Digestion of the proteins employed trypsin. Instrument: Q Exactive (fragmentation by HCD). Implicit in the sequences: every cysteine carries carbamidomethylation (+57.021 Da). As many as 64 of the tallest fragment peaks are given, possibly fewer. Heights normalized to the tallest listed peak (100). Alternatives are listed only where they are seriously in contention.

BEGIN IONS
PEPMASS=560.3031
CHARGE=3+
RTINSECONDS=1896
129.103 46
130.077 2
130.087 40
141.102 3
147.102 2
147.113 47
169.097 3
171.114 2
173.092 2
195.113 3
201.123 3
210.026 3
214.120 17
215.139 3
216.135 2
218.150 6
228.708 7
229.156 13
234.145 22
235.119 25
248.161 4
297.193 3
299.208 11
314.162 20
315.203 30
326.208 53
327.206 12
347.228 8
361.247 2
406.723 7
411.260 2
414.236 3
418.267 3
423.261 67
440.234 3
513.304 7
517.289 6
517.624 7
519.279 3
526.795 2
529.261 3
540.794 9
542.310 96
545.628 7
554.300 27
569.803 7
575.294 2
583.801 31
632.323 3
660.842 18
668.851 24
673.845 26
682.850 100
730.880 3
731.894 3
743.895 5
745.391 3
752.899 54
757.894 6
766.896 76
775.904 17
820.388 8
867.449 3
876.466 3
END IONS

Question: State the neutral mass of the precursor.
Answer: Subtract 1.00728 from the m/z and multiply the result by 3: 1677.887 Da.

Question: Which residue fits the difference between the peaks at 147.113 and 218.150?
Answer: The observed gap, 71.037, agrees with the residue mass of alanine (A), 71.037.

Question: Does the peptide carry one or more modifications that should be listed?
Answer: Negative.

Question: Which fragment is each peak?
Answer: y(1)+ = 147.11; y(2)+ = 218.15; y(3)+ = 315.20; y(5)+ = 513.30; y(10)++ = 540.79; y(14)+++ = 517.29; b(7)++ = 406.72; b(9)++ = 519.28; b(10)++ = 583.80; b(11)++ = 632.32; b(12)++ = 682.85; b(14)++ = 766.90; y(1)-H2O+ = 129.10; y(1)-NH3+ = 130.09; y(2)-NH3+ = 201.12; y(3)-H2O+ = 297.19; b(12)-H2O++ = 673.85; b(14)-H2O++ = 757.89; a(2)+ = 173.09; precursor-H2O+++ = 554.30; internal PA-CO = 141.10; internal PA = 169.10; y(14)+++ iso1 = 517.62

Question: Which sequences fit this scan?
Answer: EAIREGRPQEPTPAK
Estimated probability: 0.99